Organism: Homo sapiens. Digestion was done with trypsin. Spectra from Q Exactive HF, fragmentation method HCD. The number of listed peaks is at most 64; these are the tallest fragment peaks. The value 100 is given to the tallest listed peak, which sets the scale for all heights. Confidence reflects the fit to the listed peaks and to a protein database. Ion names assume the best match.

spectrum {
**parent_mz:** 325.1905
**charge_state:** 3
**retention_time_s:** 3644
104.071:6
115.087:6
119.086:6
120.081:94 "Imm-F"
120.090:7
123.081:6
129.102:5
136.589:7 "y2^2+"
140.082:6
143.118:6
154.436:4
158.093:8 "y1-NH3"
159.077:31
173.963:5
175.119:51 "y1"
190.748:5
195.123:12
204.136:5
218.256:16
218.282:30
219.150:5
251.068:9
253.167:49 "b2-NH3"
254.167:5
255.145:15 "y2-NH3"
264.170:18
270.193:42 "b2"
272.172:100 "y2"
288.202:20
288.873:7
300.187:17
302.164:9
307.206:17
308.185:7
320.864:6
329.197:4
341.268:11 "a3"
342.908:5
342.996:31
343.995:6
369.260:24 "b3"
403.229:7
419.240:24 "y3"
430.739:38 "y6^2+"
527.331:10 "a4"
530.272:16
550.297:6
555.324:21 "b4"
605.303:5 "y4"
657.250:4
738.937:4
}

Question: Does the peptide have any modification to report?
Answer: Yes - carbamidomethylation on E4.

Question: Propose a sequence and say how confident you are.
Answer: LRVE[Carbamidomethyl]FPR
Confidence in the match: 90%